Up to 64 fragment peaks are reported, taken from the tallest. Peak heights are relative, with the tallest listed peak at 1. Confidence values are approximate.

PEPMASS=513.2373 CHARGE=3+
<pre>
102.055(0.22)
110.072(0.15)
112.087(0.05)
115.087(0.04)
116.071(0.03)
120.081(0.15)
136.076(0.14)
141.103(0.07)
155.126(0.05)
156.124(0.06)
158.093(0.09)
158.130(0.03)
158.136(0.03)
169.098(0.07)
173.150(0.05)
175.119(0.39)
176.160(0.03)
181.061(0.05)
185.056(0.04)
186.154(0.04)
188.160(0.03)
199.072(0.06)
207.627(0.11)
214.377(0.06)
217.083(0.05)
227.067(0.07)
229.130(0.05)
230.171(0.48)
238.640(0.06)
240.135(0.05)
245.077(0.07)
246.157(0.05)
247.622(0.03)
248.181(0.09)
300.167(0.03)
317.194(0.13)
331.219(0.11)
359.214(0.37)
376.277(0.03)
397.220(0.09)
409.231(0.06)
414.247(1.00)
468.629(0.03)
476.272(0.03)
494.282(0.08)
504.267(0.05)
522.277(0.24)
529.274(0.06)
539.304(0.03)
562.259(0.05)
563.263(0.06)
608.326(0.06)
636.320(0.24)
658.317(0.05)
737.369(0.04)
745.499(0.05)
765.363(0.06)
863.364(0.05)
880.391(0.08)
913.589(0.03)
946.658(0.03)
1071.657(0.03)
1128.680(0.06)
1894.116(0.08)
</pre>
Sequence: [TMT6plex]-EYNEDEDPAAR (secure)
PTMs: a TMT 6/10/11-plex tag on the N-terminus
Mass error: +0.4 ppm
Intensity explained: 74%
Matched peaks: y1+ (175.12), y2+ (246.16), y3+ (317.19), y4+ (414.25), y4++ (207.63), y5+ (529.27), y6+ (658.32), b1+ (359.21), b2+ (522.28), b3+ (636.32), b4+ (765.36), b5+ (880.39), y1-NH3+ (158.09), y2-NH3+ (229.13), y3-NH3+ (300.17), y4-NH3+ (397.22), b2-H2O+ (504.27), b5-NH3+ (863.36), a1+ (331.22), a2+ (494.28), a3+ (608.33), a4+ (737.37), int(PA-CO) (141.10), int(PA) (169.10), int(ED-CO) (217.08), int(ED-H2O) (227.07), int(PAA) (240.14), int(ED) (245.08), immonium E (102.06), immonium R-NH3 (112.09), immonium Y (136.08), cleaved tag (230.17)

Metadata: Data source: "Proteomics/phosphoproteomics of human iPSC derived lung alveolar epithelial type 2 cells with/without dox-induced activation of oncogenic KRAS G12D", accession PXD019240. The sample was taken from Homo sapiens. Experimental condition: strain: iPSC line with NKX2-1 GFP and SFTPC tdTomato reporters; material: iPSC-derived alveolar epithelial type 2 cells; genotype: doxycycline-inducible KRAS G12D in AAVS1; extract: whole proteome; tmt mix: doxycycline vs vehicle. Digestion of the proteins employed trypsin. Which instrument? Q Exactive HF-X. Fragments with a clear isotope pattern were recalculated as singly charged ions.